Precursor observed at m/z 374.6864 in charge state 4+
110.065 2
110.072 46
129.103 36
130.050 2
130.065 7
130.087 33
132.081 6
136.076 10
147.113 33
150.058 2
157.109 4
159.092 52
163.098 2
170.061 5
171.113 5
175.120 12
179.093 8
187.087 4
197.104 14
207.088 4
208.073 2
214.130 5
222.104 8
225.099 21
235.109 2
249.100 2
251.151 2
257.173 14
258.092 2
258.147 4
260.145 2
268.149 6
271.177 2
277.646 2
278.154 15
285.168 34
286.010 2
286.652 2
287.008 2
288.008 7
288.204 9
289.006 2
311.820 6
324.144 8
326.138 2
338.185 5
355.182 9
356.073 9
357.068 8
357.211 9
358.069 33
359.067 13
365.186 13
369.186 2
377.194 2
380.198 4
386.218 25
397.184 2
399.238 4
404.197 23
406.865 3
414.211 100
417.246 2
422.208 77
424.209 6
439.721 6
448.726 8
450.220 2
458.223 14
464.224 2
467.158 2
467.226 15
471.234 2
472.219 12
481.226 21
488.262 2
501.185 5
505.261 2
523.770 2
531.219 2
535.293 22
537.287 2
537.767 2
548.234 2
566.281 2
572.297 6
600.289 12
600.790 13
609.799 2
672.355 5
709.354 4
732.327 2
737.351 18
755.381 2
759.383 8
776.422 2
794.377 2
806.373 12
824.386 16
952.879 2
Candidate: RGAEWHSHLGSMK
ID confidence: 0.99
PTMs: none; Chemical formula: C64H98N22O18S; Calculated monoisotopic mass: 1494.7150 Da; Intensity explained: 73%; Bond coverage: 11 of 12; Neutral mass: 1494.716 Da; Stretches of unproven order: R1-G2
Matched peaks: 110.07 [H immonium], 129.10 [y(1)-H2O], 130.09 [y(1)-NH3], 147.11 [y(1)], 159.09 [W immonium], 171.11 [int. LG], 197.10 [b(2)-NH3], 207.09 [int. HS-H2O], 214.13 [b(2)], 225.10 [int. HS], 251.15 [int. HL], 257.17 [a(3)], 258.15 [int. LGS], 260.15 [y(2)-H2O], 268.15 [y(5)^2], 278.15 [y(2)], 285.17 [b(3)], 324.14 [int. WH], 338.19 [int. SHL], 365.19 [y(3)], 380.20 [y(7)^2], 386.22 [a(4)], 397.18 [b(4)-NH3], 404.20 [y(4)-H2O], 406.87 [b(11)^3], 414.21 [b(4)], 422.21 [y(4)], 439.72 [y(8)-H2O^2], 448.73 [y(8)^2], 472.22 [b(8)-H2O^2], 481.23 [b(8)^2], 535.29 [y(5)], 537.77 [b(9)^2], 566.28 [b(10)^2], 572.30 [a(5)], 600.29 [b(5)], 600.79 [b(11)-H2O^2], 609.80 [b(11)^2], 672.36 [y(6)], 709.35 [a(6)], 737.35 [b(6)], 759.38 [y(7)], 806.37 [b(7)-H2O], 824.39 [b(7)]

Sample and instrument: Sample origin: Homo sapiens. Acquired with HCD fragmentation.